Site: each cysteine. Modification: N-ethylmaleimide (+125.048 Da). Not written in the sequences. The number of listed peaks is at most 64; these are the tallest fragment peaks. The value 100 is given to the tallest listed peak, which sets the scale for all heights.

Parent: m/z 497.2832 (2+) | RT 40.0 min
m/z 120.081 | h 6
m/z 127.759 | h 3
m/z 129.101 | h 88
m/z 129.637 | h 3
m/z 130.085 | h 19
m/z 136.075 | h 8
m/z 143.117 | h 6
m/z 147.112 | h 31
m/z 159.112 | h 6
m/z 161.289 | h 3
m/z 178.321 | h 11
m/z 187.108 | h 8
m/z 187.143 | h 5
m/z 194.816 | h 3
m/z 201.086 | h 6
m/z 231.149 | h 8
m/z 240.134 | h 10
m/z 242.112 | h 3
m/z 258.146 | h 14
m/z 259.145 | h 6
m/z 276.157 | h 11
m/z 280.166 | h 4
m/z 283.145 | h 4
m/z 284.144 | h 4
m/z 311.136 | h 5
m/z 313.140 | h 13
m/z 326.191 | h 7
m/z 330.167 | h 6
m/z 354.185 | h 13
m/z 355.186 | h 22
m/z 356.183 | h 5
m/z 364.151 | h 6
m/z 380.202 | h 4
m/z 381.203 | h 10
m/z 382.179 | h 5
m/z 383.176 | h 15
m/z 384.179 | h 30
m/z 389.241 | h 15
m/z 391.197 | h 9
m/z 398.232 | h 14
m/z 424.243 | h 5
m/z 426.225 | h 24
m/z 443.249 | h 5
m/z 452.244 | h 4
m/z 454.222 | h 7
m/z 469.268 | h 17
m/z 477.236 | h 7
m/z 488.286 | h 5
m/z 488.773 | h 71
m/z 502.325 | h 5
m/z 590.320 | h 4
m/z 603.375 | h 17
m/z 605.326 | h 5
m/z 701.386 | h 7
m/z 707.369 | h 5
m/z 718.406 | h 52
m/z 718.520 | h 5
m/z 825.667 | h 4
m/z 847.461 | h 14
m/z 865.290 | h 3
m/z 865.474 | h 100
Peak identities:
y1 147.112
y2 276.157
y3 389.241
y4 502.325
y5 603.375
y7 865.474
b3 391.197
b5 605.326
b6 718.406
b7 847.461
y1-H2O 129.101
y1-NH3 130.085
y2-H2O 258.146
b2-NH3 259.145
b6-NH3 701.386
precursor-H2O^2 488.286
precursor-NH3^2 488.773
int(DTL) 330.167
int(FDT) 364.151
int(DTLL) 443.249
int(FDTL) 477.236
immonium F 120.081
Hits:
  KFDTLLEK (about even, 50%)
  KFDTLIEK (about even, 50%)

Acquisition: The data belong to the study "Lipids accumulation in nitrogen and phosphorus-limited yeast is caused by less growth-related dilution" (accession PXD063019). Species listed for the study: Yarrowia lipolytica and Rhodotorula toruloides. Recorded for this sample: strain: IFO0880; material: cells; method: label-free data-dependent acquisition, Orbitrap Fusion Lumos. Proteolytic enzyme: trypsin. Acquired with HCD fragmentation.